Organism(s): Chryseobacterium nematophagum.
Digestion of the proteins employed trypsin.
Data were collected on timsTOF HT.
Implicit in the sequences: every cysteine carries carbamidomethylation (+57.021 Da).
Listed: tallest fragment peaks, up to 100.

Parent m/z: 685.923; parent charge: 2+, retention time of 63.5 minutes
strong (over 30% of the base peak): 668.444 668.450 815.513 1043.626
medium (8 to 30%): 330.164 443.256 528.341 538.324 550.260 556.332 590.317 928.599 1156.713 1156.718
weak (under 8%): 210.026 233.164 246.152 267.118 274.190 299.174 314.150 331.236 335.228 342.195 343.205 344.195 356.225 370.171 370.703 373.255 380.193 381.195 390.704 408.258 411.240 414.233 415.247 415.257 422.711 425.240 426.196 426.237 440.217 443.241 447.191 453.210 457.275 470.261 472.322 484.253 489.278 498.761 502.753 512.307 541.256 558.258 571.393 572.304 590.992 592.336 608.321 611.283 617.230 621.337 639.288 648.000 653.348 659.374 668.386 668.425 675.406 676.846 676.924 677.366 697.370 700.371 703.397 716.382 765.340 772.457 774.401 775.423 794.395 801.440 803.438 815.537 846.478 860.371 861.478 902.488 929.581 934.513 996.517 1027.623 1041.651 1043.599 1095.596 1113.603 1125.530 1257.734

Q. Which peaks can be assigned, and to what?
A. y2 +VR (274.190) | y3 +V (373.255) | y4 +V (472.322) | y5 +V (571.393) | y6 +P (668.444) | y7 +F (815.513) | y7^2+ (408.258) | y8 +L (928.599) | y9 +N[+0.9840] (1043.626) | y10 +L (1156.713) | y11 +T (1257.734) | b4 (443.256) | b5 +L (556.332) | b6 +F (703.397) | y3-17 (356.225) | b4-18 (425.240) | b5-18 (538.324) | a4 (415.257) | a5 (528.341) | a6 (675.406) | p-18^2+ (676.924) | TLN[+0.9840] internal (330.164) | FPV internal (344.195)

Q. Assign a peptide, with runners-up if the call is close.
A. {"ITLN[+0.9840]LFPVVVVR": 0.99}

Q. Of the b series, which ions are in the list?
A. b4, b5 and b6.

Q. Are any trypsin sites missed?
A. Missed cleavages: none.